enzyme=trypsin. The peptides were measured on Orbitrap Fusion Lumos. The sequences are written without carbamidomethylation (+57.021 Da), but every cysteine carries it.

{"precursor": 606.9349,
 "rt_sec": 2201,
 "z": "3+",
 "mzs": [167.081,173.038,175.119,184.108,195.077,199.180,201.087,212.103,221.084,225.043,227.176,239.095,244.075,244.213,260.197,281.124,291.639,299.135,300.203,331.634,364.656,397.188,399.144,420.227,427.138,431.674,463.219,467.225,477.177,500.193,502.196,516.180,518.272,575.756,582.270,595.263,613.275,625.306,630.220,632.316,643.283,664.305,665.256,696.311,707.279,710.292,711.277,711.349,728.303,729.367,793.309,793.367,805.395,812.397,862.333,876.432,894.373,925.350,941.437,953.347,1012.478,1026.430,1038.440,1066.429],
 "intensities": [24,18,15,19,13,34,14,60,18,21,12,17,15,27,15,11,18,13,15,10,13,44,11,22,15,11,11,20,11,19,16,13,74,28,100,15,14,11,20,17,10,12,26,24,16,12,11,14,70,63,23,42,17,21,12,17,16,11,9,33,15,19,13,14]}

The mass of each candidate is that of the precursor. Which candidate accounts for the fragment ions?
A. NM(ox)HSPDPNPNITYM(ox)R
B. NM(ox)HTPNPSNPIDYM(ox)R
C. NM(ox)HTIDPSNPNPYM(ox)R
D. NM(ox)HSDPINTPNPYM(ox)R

C fits best. Matching the b and y ions to the spectrum gives 2 for A, 4 for B, 12 for C and 8 for D.

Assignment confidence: 0.99
Fragment annotation: y1 (175.119), b2-H2O (244.075), int PSN-H2O (281.124), y4 2+ (291.639), int PSN (299.135), b6 2+ (364.656), y6 2+ (397.188), b3 (399.144), int HTID (467.225), b4 (500.193), y4-CH4SO (518.272), y4 (582.270), b5-H2O (595.263), b5 (613.275), y5-CH4SO (632.316), b6-CH4SO (664.305), y5 (696.311), b6-H2O (710.292), b6-NH3 (711.277), b6 (728.303), y6-CH4SO (729.367), y6 (793.367), b8-H2O (894.373), b9 (1026.430)